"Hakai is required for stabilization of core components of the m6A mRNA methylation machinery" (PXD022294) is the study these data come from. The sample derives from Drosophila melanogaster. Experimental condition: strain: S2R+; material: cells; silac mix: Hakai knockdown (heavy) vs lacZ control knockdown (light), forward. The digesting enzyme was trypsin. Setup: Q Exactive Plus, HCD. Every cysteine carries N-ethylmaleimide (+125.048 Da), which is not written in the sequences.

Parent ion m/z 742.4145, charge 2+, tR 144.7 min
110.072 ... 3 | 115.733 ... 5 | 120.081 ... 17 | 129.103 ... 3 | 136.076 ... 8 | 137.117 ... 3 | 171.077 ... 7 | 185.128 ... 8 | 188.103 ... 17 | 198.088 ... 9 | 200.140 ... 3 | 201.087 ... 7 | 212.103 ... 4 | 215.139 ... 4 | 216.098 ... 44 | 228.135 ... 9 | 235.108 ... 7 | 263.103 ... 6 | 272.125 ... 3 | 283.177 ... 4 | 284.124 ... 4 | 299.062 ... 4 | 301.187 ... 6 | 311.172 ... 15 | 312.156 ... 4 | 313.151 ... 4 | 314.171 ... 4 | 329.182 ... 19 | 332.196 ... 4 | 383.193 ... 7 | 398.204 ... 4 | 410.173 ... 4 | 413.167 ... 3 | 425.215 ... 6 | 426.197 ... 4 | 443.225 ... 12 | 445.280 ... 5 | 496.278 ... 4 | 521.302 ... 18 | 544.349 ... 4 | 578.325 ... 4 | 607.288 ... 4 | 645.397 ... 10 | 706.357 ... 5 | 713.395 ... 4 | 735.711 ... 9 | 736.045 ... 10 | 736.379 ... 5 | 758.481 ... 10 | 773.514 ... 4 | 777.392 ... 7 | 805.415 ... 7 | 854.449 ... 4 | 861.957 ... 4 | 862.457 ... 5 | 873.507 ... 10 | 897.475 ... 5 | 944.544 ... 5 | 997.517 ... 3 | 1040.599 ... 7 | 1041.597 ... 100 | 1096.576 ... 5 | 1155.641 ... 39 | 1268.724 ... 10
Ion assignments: imm(F) = 120.081, y1 = 185.128, a2 = 188.103, b2-18 = 198.088, int. LN-28 = 200.140, int. NP = 212.103, int. TL = 215.139, b2 = 216.098, int. LN = 228.135, int. PAD = 284.124, a3 = 301.187, b3-18 = 311.172, b3-17 = 312.156, b3 = 329.182, y2 = 332.196, b4-18 = 425.215, b4-17 = 426.197, b4 = 443.225, y3 = 445.280, y9^2 = 521.302, y4 = 544.349, y10^2 = 578.325, y5 = 645.397, y6 = 758.481, y7 = 873.507, y8 = 944.544, y9 = 1041.597, y10 = 1155.641, y11 = 1268.724
Top hit: NTLNPADITVLFR[Label:13C(6)15N(4)] (99%)
Molecular formula: C60[13C]6H108N14[15N]4O20; Explained intensity: 69%; Organism: Drosophila melanogaster; Precursor neutral mass: 1482.814 Da; Order not fixed by the main ion series: N1-T2